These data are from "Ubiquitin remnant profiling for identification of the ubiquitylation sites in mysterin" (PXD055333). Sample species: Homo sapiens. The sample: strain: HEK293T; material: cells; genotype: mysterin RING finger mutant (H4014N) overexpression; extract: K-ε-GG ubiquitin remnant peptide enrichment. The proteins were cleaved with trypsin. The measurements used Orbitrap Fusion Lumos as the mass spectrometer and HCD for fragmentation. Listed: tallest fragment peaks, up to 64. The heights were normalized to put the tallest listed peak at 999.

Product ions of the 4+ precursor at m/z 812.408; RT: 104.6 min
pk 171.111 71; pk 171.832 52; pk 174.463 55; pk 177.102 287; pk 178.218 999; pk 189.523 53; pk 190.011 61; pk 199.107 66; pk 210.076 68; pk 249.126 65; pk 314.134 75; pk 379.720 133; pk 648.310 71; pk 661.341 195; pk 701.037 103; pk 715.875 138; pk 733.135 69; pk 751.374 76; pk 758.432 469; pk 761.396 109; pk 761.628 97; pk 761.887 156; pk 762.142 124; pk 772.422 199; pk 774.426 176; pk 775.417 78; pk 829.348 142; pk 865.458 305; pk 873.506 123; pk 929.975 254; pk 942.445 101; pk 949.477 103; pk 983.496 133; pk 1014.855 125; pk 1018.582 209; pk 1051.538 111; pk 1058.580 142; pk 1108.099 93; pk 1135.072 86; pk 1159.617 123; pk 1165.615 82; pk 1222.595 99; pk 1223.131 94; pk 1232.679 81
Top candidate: GFPTDATLDDIK[GG]EWLEDKGQVLNIQMR (90%)
PTMs: a diglycine remnant of ubiquitin on K12
Share of listed intensity explained: 34%
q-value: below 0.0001
Protein match: Lupus La protein (SSB, P05455)
Residues: 117-143
Neutral mass: 3245.603 Da
Residues the ladder does not order: G1-F2, P3-L8, D9-I11, E16-K18, G19-Q20, N23-R27
Interpreted peaks: 865.458 y_14^2+, 177.102 a_2, 929.975 y_15^2+, 772.422 y_13^2+, 661.341 y_5, 774.426 y_6, 1058.580 y_9, 715.875 y_12^2+, 1014.855 y_25^3+, 873.506 y_7, 701.037 y_16^3+, 1222.595 y_19^2+, 314.134 internal-PTD